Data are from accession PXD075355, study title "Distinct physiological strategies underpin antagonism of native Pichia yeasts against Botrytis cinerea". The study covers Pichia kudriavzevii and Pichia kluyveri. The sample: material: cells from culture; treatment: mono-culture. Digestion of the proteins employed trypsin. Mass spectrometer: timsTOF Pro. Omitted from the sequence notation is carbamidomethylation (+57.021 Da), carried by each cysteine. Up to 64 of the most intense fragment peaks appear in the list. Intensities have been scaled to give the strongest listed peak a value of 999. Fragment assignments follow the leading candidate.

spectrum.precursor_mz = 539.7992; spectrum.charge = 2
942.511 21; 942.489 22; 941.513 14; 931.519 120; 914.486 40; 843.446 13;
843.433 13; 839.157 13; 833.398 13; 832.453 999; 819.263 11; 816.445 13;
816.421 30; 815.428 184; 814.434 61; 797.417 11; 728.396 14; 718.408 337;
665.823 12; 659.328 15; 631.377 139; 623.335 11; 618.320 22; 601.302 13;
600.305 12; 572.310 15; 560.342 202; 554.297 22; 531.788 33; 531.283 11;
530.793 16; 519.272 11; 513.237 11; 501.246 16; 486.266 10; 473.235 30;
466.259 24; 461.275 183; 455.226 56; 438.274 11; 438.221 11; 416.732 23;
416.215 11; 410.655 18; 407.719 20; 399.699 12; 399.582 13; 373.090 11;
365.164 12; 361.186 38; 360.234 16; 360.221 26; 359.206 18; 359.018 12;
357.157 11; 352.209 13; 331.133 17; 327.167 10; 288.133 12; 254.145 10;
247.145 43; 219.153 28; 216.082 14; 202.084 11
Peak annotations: a2 (219.153); b2 (247.145); y4 (360.221); b3 (361.186); y9-H2O++ (407.719); y9++ (416.732); y5 (461.275); y10++ (466.259); b5-H2O (501.246); parent-H2O++ (530.793); parent-NH3++ (531.283); y6 (560.342); b6-H2O (600.305); b6-NH3 (601.302); b6 (618.320); y7 (631.377); y8 (718.408); y9-H2O (814.434); y9-NH3 (815.428); y9 (832.453); b10-H2O (914.486); y10 (931.519)
Interpretation: FVNSAVTVGGK (0.99)
Molecular formula: C48H79N13O15
Calculated mass: 1077.5819 Da
Intensity explained: 80%
Measured neutral mass: 1077.584 Da
Order taken from the database: V8-K11